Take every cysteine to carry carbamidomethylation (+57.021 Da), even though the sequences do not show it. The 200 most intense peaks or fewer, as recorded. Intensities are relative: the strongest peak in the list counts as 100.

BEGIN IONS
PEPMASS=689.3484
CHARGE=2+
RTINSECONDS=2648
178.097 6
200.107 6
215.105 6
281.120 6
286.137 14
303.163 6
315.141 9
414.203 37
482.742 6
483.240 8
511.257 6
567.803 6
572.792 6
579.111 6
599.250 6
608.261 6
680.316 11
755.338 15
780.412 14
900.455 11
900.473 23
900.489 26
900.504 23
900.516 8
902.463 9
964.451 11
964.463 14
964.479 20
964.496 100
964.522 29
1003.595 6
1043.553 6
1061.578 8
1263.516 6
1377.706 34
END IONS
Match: VDAQPSPM[Oxidation]VVYR
Chance of being right: 0.90
Modifications: oxidation on M8; Molecular formula: C60H96N16O19S; Mass error: +4.6 ppm; Explained intensity: 40%; Backbone bonds with an ion: 5 of 11; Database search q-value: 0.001
Peak labels:
215.105	b2
286.137	b3
414.203	b4
482.742	y8++
511.257	b5
780.412	y6
900.504	y8-CH4SO
964.496	y8

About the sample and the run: The sample was sourced from Fasciola hepatica. The study characterises the protein cargo of extracellular vesicles released in vitro by adult Fasciola hepatica and isolated by a gravity flow dialysis method, comparing it with vesicles from differential centrifugation, and tests their immunomodulatory effects on murine dendritic cells. The deposited data are a shotgun proteomics identification of the gravity-flow vesicles. Sample conditions: material: extracellular vesicles from excretory-secretory products; time: adult stage, 5 h culture; extract: gravity flow dialysis isolation. Protein cleavage by trypsin.